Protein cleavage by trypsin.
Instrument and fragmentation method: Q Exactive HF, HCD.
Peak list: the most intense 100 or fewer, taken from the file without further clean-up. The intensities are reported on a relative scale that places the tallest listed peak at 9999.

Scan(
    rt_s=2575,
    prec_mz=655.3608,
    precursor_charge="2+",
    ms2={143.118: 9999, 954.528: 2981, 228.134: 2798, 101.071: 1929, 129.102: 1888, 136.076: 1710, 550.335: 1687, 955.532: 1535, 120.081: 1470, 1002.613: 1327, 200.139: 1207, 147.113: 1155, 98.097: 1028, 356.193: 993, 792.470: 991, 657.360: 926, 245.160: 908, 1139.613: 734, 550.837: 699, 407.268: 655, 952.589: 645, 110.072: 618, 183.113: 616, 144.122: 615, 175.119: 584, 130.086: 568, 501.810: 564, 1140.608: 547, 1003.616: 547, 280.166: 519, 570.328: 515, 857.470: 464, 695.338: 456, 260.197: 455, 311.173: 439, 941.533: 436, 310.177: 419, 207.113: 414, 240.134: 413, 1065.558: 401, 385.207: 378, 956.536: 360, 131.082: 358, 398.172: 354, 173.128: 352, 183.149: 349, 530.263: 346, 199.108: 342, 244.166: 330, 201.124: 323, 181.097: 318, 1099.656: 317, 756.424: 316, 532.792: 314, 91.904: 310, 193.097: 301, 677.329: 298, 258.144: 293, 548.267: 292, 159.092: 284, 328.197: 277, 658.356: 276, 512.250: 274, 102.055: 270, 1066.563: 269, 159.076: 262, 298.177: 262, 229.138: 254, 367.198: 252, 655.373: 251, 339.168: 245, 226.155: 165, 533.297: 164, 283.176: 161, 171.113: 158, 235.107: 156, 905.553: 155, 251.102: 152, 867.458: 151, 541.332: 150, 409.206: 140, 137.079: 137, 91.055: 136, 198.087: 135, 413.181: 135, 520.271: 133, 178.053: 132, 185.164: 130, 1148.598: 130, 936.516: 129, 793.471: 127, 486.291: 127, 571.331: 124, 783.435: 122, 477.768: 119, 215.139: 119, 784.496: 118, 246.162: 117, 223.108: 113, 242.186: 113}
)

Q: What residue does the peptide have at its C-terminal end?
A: K = lysine.

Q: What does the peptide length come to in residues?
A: It has 11 residues.

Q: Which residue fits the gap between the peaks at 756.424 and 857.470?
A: The interval measures 101.046 and matches threonine (T), residue mass 101.048.

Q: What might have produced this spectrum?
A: (cam)-IGQPTVSYFLK
Confidence: good, 85%
Competing matches: none of these [speculative, 15%]

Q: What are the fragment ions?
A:
147.113 y1
260.197 y2
407.268 y3
570.328 y4
657.360 y5
756.424 y6
857.470 y7
954.528 y8
477.768 y8²⁺
1139.613 y10
171.113 b1
228.134 b2
356.193 b3
129.102 y1-H2O
130.086 y1-NH3
242.186 y2-H2O
936.516 y8-H2O
1065.558 y9-NH3
532.792 y9-H2O²⁺
339.168 b3-NH3
143.118 a1
200.139 a2
328.197 a3
173.128 int. TV-CO
181.097 int. PT-H2O
183.113 int. TV-H2O
199.108 int. PT
201.124 int. TV
223.108 int. SY-CO
251.102 int. SY
280.166 int. PTV-H2O
298.177 int. PTV
385.207 int. PTVS
398.172 int. SYF
695.338 int. PTVSYF
101.071 imm(Q)
120.081 imm(F)
136.076 imm(Y)
137.079 imm(Y) M+1
144.122 a1 M+1
229.138 b2 M+1
533.297 y9-H2O²⁺ M+1
571.331 y4 M+1
955.532 y8 M+1
956.536 y8 M+2
1066.563 y9-NH3 M+1
1140.608 y10 M+1